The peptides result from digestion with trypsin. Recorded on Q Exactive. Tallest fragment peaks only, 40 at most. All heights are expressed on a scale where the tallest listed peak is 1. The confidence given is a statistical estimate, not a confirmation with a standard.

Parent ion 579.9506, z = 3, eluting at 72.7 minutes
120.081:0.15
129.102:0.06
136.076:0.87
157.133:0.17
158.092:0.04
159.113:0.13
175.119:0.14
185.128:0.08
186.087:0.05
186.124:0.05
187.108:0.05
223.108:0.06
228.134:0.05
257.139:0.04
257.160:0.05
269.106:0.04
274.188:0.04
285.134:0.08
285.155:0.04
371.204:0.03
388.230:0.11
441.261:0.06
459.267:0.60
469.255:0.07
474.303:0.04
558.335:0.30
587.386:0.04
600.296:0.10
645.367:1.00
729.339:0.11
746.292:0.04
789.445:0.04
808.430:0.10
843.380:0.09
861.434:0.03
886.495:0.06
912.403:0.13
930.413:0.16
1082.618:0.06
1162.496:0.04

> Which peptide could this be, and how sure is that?
ALFHMENSYSVANVR
Certainty: 99%

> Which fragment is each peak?
175.12 [y1], 274.19 [y2], 388.23 [y3], 459.27 [y4], 558.34 [y5], 645.37 [y6], 808.43 [y7], 185.13 [b2], 469.26 [b4], 600.30 [b5], 729.34 [b6], 843.38 [b7], 930.41 [b8], 158.09 [y1-NH3], 257.16 [y2-NH3], 371.20 [y3-NH3], 912.40 [b8-H2O], 1162.50 [b10-H2O], 157.13 [a2], 441.26 [a4], 159.11 [int(SV-CO)], 186.09 [int(AN)], 187.11 [int(SV)], 257.14 [int(FH-CO)], 269.11 [int(HM)], 285.13 [int(FH)], 285.16 [int(VAN)], 120.08 [immonium F], 136.08 [immonium Y]